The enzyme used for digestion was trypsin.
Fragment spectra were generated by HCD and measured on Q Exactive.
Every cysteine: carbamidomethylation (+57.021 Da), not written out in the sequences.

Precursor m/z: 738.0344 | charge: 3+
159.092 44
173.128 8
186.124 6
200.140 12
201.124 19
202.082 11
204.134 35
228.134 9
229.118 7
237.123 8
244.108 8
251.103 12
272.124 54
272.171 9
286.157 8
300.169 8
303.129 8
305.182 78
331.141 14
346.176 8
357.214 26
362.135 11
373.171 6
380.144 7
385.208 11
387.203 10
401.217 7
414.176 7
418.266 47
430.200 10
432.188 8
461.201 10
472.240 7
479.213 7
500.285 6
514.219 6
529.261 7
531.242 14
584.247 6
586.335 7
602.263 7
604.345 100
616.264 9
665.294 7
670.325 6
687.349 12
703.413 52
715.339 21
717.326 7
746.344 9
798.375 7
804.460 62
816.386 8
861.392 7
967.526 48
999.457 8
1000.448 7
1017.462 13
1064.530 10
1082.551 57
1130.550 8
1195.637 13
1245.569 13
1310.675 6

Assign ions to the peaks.
- 204.134: y(2) +GK
- 305.182: y(3) +T
- 418.266: y(4) +L
- 604.345: y(5) +W
- 703.413: y(6) +V
- 804.460: y(7) +T
- 967.526: y(8) +Y
- 1082.551: y(9) +D
- 1195.637: y(10) +L
- 272.124: b(3) +VGD
- 385.208: b(4) +I
- 472.240: b(5) +S
- 529.261: b(6) +G
- 715.339: b(7) +W
- 816.386: b(8) +T
- 1017.462: b(10) +SN
- 1130.550: b(11) +L
- 1245.569: b(12) +D
- 186.124: y(2)-H2O
- 201.124: y(4)-NH3^2
- 586.335: y(5)-H2O
- 798.375: b(8)-H2O
- 999.457: b(10)-H2O
- 357.214: a(4)
- 687.349: a(7)
- 200.140: int. NL-CO
- 202.082: int. SN
- 228.134: int. NL
- 229.118: int. DI
- 244.108: int. GW
- 286.157: int. VW
- 300.169: int. WL
- 303.129: int. TSN
- 331.141: int. SGW
- 362.135: int. DYT-H2O
- 373.171: int. GDIS
- 380.144: int. DYT
- 387.203: int. TVW
- 401.217: int. WLT
- 432.188: int. SGWT
- 479.213: int. DYTV
- 500.285: int. TVWL
- 159.092: immonium W

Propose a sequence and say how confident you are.
VGDISGWTSNLDYTVWLTGK
Estimated probability: 0.99

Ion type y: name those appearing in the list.
y2, y3, y4, y5, y6, y7, y8, y9 and y10.

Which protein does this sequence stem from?
Uclacyanin-3 (UCC3, Q96316, Arabidopsis thaliana), residues 26 to 45 (shared; other genes: 2).

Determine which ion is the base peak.
For m/z 604.345, the assignment is y(5): the last 5 residues (WLTGK), charge 1+.

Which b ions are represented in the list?
b3, b4, b5, b6, b7, b8, b10, b11 and b12.